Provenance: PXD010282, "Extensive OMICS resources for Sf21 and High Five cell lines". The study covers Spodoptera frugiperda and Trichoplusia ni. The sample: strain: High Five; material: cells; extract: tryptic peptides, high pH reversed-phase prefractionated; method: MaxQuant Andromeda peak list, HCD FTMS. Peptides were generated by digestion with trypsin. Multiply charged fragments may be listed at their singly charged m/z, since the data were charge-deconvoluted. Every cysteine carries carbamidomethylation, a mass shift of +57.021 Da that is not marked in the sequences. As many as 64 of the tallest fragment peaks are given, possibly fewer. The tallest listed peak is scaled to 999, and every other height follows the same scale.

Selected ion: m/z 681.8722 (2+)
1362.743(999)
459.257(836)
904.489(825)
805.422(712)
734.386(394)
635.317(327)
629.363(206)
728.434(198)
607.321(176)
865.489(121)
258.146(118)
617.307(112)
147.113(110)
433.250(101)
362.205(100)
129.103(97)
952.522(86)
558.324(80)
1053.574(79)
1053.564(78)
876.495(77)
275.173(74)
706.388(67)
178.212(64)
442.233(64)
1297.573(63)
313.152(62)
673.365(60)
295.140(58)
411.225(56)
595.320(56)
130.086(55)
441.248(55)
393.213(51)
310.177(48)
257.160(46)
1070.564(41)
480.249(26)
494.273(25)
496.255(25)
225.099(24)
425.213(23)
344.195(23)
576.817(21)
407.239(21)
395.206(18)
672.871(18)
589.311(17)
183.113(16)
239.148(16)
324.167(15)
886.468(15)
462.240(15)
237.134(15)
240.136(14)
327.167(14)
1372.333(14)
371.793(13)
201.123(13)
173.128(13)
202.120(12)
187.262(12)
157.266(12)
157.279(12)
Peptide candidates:
#1 [Gln->pyro-Glu]-QVVTSHVAVPSQK - 99%
Bonds covered: 11 of 12 | Observed mass: 1361.730 Da | Stretches of unproven order: Q1-V2
Interpreted peaks: 147.11: y(1); 275.17: y(2); 362.21: y(3); 459.26: y(4); 558.32: y(5); 629.36: y(6); 728.43: y(7); 865.49: y(8); 433.25: y(8)(2+); 952.52: y(9); 1053.56: y(10); 576.82: y(11)(2+); 310.18: b(3); 411.23: b(4); 635.32: b(6); 734.39: b(7); 805.42: b(8); 904.49: b(9); 129.10: y(1)-18; 130.09: y(1)-17; 257.16: y(2)-18; 258.15: y(2)-17; 344.20: y(3)-18; 441.25: y(4)-18; 442.23: y(4)-17; 393.21: b(4)-18; 480.25: b(5)-18; 617.31: b(6)-18; 1070.56: b(11)-18; 183.11: a(2); 607.32: a(6); 706.39: a(7); 876.50: a(9); 672.87: parent-18(2+); 673.37: parent-17(2+); 1362.74: parent; 173.13: internal VT-28; 201.12: internal VT; 225.10: internal SH; 237.13: internal HV; 295.14: internal PSQ-18; 313.15: internal PSQ; 324.17: internal SHV; 395.21: internal SHVA; 407.24: internal HVAV; 425.21: internal VTSH